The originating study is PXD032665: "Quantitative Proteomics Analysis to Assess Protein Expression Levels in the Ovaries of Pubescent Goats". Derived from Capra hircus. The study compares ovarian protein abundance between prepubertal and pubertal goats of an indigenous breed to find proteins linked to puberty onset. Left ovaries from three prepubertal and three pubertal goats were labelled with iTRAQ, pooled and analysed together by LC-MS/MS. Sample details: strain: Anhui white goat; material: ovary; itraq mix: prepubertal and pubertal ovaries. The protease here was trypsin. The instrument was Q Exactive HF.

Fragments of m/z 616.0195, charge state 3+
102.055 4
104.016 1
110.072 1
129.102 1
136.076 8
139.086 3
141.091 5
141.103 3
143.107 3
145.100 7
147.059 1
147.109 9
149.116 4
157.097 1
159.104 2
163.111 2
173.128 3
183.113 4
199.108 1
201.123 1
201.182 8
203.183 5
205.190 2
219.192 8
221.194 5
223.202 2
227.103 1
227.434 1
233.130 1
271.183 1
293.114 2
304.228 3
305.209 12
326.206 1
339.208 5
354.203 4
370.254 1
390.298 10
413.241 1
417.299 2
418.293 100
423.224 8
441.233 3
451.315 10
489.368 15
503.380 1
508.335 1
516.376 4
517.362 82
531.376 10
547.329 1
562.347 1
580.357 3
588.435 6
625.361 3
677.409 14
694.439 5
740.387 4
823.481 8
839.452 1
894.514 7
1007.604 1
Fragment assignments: imm E (102.06), imm Y (136.08), whole tag (305.21), a1 (390.30), b1 (418.29), y1 (451.32), a2 (503.38), b2 (531.38), y2 (625.36), b3 (694.44), y3 (740.39), b4 (823.48), y4 (839.45), b5 (894.51), b6 (1007.60)
Assignment: (+304.21)-LLYEALVDC(+71.04)K(+304.21) (very likely, 90%)
Mods: an iTRAQ 8-plex tag on the N-terminus, propionamide on C9 and an iTRAQ 8-plex tag on K10
Elemental formula: C70[13C]14H140N18[15N]2O23S
Error: -8.9 ppm
Cleavages seen: 9 of 9
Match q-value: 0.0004
Species: Capra hircus